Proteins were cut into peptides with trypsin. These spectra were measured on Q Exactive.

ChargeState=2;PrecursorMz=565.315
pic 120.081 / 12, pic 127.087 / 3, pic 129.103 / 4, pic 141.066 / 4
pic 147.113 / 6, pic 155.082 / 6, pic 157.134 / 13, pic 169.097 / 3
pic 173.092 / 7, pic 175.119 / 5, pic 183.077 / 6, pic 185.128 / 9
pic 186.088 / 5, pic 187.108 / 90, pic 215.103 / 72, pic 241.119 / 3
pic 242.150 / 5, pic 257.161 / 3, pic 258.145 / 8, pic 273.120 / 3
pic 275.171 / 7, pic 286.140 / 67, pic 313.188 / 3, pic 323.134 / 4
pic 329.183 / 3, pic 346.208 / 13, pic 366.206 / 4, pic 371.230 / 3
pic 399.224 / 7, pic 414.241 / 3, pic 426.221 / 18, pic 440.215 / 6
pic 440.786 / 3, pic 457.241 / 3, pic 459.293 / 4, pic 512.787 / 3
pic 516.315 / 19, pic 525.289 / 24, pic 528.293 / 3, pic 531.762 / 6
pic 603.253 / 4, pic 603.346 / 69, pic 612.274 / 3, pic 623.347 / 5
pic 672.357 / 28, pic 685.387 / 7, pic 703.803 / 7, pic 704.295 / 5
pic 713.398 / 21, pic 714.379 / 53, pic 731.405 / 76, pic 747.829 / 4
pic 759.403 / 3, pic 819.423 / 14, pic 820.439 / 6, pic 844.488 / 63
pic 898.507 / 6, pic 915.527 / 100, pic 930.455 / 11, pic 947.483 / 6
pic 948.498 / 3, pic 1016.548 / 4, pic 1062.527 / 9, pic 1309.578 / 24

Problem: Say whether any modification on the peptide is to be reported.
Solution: No reportable modification.

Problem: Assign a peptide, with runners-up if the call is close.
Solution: DVALQSGLAQK
Reliability: 99%

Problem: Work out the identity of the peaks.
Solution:
129.103,y1-H2O
147.113,y1
157.134,internal AL-CO
185.128,internal AL
187.108,a2
215.103,b2
242.150,internal LQ
257.161,y2-H2O
258.145,a3
273.120,internal QSG
275.171,y2
286.140,b3
313.188,internal ALQ
329.183,y3-NH3
346.208,y3
366.206,y7(2+)
371.230,a4
399.224,b4
459.293,y4
516.315,y5
603.346,y6
713.398,y7-H2O
714.379,y7-NH3
731.405,y7
844.488,y8
898.507,y9-NH3
915.527,y9
Likely also present: EAANSC(+57.02)DQFFVNHR, 3+, precursor 565.58. Ions: y1 175.119, y3 426.221, y4 525.289, y5 672.357, y6 819.423, y7 947.483, y10 1309.578